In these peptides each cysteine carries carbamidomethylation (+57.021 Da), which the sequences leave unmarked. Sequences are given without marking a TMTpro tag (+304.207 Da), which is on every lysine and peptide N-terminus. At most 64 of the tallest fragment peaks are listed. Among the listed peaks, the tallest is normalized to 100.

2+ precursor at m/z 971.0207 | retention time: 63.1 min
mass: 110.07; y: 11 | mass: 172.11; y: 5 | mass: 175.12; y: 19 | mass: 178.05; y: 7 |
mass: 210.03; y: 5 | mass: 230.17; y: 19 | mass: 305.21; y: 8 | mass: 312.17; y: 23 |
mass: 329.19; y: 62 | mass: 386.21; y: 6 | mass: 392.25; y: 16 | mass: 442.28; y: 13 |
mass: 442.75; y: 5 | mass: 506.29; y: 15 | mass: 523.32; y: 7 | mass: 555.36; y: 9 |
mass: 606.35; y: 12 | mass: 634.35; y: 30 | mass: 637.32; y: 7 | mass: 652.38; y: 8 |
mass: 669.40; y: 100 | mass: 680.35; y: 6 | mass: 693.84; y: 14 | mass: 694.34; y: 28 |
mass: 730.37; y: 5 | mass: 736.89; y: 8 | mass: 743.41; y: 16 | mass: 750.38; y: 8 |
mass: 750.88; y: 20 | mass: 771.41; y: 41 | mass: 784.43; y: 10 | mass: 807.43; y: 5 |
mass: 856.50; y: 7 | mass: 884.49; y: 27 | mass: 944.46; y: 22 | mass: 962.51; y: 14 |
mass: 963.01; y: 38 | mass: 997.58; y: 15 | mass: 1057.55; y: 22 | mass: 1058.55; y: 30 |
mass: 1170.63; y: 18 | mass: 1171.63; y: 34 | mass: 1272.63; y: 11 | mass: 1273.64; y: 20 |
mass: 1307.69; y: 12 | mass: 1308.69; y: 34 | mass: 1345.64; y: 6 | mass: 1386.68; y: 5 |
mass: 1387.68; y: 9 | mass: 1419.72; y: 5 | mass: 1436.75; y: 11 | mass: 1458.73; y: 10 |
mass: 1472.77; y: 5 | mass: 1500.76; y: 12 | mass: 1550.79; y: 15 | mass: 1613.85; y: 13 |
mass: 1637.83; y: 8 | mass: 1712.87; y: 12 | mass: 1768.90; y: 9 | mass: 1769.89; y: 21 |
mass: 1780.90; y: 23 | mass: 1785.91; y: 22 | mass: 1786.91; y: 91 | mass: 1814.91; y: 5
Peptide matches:
1. SNQHLICDNLLPGR (confidence 99%)
Mods: only the fixed ones; Chemical formula: C76[13C]7H138N24[15N]2O25S; Calculated monoisotopic mass: 1940.0223 Da; Error: +2.4 ppm; Bond coverage: 12 of 13; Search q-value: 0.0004; Organism: Mus musculus; Measured neutral mass: 1940.027 Da; Stretches of unproven order: P12-G13
Annotated peaks: y1+ at 175.12; y3+ at 329.19; y4+ at 442.28; y5+ at 555.36; y6+ at 669.40; y7+ at 784.43; y8+ at 944.46; y9+ at 1057.55; y10+ at 1170.63; y11+ at 1307.69; b1+ at 392.25; b2+ at 506.29; b3+ at 634.35; b4+ at 771.41; b5+ at 884.49; b6+ at 997.58; b8+ at 1272.63; b9+ at 1386.68; b9++ at 693.84; b10++ at 750.38; y3-NH3+ at 312.17; y6-NH3+ at 652.38; a3+ at 606.35; a4+ at 743.41; a5+ at 856.50; precursor-NH3++ at 962.51; imm(H) at 110.07; tag ion at 305.21

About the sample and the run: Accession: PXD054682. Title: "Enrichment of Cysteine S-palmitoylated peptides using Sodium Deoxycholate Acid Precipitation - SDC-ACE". Species listed for the study: Acyrthosiphon pisum and Mus musculus. Sample conditions: material: tissue membrane protein fraction (pooled TMT mix of six tissues); tmt channels: kidney, heart, brain, liver, brown adipose tissue, white adipose tissue (2 replicates each), tissue mixture; extract: SDC-ACE enriched de-palmitoylated peptides; method: TMTpro labelling, high pH RP fractionation, Orbitrap Exploris 480, HCD; fraction: high pH fraction 04. The enzyme used for digestion was trypsin. Peptides were fragmented with HCD.